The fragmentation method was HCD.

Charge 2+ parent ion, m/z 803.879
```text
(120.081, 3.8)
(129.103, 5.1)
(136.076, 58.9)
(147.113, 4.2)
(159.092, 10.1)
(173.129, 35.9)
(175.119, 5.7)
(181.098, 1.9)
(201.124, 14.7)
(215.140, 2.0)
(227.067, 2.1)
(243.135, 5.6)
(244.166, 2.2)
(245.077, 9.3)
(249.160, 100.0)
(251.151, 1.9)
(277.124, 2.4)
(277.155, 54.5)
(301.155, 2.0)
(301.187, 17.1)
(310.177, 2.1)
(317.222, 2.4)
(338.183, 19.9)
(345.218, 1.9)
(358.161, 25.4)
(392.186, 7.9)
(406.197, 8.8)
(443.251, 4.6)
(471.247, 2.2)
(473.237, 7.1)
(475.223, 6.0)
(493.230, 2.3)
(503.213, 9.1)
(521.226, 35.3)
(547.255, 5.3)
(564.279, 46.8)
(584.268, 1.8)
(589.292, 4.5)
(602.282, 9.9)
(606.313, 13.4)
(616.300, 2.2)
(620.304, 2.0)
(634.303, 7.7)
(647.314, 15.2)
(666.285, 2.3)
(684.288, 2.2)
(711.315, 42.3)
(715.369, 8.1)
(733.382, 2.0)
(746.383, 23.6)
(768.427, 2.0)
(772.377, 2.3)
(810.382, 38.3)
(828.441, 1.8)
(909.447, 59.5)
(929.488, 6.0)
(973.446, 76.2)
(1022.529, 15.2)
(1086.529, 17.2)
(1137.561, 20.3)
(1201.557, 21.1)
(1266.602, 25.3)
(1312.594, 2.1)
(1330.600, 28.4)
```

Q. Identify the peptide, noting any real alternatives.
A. YLEDIYVM(+15.99)PEYR
Posterior probability: 99%

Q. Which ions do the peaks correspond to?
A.
y1	175.119
y2	338.183
y4	564.279
y5	711.315
y6	810.382
y7	973.446
y8	1086.529
y9	1201.557
y10	1330.600
b2	277.155
b3	406.197
b4	521.226
b5	634.303
y4-NH3	547.255
y5-CH4SO	647.314
y6-CH4SO	746.383
y7-CH4SO	909.447
y8-CH4SO	1022.529
y9-CH4SO	1137.561
y10-CH4SO	1266.602
y10-H2O	1312.594
b4-H2O	503.213
b5-H2O	616.300
a2	249.160
a4	493.230
a5	606.313
int(LE-CO)	215.140
int(ED-H2O)	227.067
int(LE)	243.135
int(ED)	245.077
int(LED)	358.161
int(LEDI)	471.247
imm(Y)	136.076

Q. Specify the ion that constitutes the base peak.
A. For m/z 249.160, the assignment is a2: the first 2 residues (YL), charge 1+, minus CO.

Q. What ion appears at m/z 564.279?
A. The signal at m/z 564.279 corresponds to y4, namely the last 4 residues (PEYR), charge 1+.

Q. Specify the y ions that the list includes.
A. y1, y2, y4, y5, y6, y7, y8, y9 and y10.